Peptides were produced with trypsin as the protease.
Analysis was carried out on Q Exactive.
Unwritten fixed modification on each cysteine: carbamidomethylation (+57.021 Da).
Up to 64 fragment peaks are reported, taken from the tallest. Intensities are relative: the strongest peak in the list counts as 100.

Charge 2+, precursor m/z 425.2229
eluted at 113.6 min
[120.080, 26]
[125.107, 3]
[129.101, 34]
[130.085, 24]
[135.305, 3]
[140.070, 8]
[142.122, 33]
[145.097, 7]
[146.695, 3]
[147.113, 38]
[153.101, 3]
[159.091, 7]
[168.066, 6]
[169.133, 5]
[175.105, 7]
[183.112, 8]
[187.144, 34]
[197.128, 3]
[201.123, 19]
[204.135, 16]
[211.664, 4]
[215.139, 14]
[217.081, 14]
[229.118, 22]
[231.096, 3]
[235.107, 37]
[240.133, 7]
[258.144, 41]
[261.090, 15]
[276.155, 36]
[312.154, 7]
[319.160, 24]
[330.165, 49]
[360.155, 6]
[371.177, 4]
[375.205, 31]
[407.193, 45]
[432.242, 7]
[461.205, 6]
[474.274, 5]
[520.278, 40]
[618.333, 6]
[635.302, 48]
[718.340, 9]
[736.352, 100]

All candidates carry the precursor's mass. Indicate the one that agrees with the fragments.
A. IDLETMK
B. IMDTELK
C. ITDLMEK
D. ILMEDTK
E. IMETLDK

C, which is ITDLMEK. Matched b and y ions per candidate: 3 for A, 4 for B, 8 for C, 2 for D and 2 for E.

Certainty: 99%
Assigned peaks: 147.113 y1; 276.155 y2; 407.193 y3; 520.278 y4; 635.302 y5; 736.352 y6; 215.139 b2; 330.165 b3; 129.101 y1-H2O; 130.085 y1-NH3; 258.144 y2-H2O; 718.340 y6-H2O; 197.128 b2-H2O; 312.154 b3-H2O; 187.144 a2; 201.123 int. DL-CO; 217.081 int. TD; 229.118 int. DL; 261.090 int. ME; 360.155 int. DLM; 461.205 int. TDLM